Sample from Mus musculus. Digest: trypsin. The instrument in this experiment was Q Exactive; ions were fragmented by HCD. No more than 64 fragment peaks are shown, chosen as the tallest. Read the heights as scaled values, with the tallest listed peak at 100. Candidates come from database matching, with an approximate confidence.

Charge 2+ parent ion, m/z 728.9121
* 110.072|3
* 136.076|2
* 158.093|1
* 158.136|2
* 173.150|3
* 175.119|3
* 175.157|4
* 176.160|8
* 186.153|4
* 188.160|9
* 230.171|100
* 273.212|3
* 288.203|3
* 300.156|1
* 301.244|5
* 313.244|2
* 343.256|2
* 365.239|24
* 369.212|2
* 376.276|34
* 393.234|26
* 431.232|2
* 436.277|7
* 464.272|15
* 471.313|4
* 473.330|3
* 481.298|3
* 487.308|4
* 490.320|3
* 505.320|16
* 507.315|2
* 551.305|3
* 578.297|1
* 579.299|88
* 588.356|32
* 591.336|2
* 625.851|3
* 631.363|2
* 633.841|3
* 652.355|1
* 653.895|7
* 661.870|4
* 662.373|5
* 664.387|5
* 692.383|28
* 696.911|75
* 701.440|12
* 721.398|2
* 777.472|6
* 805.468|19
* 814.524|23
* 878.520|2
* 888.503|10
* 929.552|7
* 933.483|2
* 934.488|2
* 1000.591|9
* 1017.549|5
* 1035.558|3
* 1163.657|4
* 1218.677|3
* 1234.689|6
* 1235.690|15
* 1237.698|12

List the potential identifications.
[+229.1629]-YADLLM[+15.9949]EK[+229.1629]
Reliability: 0.99

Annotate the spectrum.
136.076 imm(Y), 230.171 cleaved tag, 300.156 internal ADL, 365.239 a1, 376.276 y1, 393.234 b1, 436.277 a2, 464.272 b2, 487.308 y2-H2O, 505.320 y2, 551.305 a3, 579.299 b3, 588.356 y3-CH4SO, 652.355 y3, 664.387 a4, 692.383 b4, 696.911 p-CH4SO 2+, 701.440 y4-CH4SO, 777.472 a5, 805.468 b5, 814.524 y5-CH4SO, 878.520 y5, 888.503 b6-CH4SO, 929.552 y6-CH4SO, 934.488 b6-H2O, 1000.591 y7-CH4SO, 1017.549 b7-CH4SO

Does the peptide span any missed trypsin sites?
None were missed.

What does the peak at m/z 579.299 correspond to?
Ion b3 is the peak at m/z 579.299: the first 3 residues (YAD), charge 1+.